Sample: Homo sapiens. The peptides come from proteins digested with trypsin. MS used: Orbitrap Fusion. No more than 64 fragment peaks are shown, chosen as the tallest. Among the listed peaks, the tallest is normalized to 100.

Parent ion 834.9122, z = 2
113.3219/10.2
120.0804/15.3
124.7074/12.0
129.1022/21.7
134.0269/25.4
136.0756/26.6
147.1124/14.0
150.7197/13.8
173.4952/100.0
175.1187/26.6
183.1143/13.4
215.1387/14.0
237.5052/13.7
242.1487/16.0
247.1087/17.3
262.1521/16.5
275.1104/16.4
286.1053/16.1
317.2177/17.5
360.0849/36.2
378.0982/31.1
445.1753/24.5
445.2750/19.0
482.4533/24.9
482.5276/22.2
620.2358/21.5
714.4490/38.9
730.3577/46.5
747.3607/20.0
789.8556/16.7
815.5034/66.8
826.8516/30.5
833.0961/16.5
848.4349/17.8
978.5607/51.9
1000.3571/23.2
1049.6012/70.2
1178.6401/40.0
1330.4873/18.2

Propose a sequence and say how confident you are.
ESC(cm)LEAYTGIVQGLK
Reliability: near certain
Other contenders: none

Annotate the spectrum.
y1+: 147.1124
y3+: 317.2177
y4+: 445.2750
y7+: 714.4490
y8+: 815.5034
y9+: 978.5607
y10+: 1049.6012
y11+: 1178.6401
b3+: 378.0982
y1-H2O+: 129.1022
b3-H2O+: 360.0849
Y immonium: 136.0756

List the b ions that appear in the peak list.
b3.

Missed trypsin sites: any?
No site was missed.

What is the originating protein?
Importin subunit beta-1 (KPNB1, Q14974), residues 763 to 777.